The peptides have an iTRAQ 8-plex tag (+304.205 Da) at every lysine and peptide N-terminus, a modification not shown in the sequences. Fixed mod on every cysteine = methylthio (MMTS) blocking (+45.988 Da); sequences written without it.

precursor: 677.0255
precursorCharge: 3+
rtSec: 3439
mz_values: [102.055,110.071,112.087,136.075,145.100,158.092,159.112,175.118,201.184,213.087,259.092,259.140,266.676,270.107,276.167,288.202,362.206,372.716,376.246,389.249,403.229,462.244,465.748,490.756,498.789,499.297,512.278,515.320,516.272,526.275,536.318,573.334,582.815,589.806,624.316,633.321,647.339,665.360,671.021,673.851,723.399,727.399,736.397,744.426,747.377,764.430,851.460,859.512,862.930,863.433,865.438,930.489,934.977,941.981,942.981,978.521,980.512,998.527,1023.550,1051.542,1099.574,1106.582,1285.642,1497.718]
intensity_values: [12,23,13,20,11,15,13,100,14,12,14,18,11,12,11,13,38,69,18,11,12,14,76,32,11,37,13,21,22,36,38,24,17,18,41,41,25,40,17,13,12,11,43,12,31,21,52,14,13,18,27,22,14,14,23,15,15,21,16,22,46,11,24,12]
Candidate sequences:
  ARPDADTFSVEFLTR (confidence 99%)
Modified residues: only the fixed ones | Formula: C83[13C]7H141N24[15N]O28 | Monoisotopic mass: 2028.0583 Da | Precursor mass error: -1.8 ppm | Matched intensity: 63% | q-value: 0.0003 | Order taken from the database: P3-D4, A5-D6
Peak identities:
imm. E	102.055
imm. R-NH3	112.087
y1-NH3	158.092
y1	175.118
internal-PD	213.087
y2-NH3	259.140
b2++	266.676
y2	276.167
internal-FLT	362.206
b4++	372.716
b1	376.246
y3	389.249
b6++	465.748
y8-H2O++	490.756
b2-NH3	515.320
b7++	516.272
y4	536.318
b8++	589.806
b9-H2O++	624.316
b9++	633.321
y5	665.360
p-H2O+++	671.021
b10-H2O++	673.851
b4-NH3	727.399
b4	744.426
b11++	747.377
y6	764.430
y7	851.460
b6	930.489
y8-H2O	980.512
y8	998.527
y9	1099.574
y11	1285.642
y13	1497.718

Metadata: The sample is from Triticum aestivum. Sample details: strain: near-isogenic line pair qDSI.4B.1-8; material: flag leaf; time: 7 days after anthesis; fraction: 8. The proteins were cleaved with trypsin. Spectrometer: Q Exactive HF.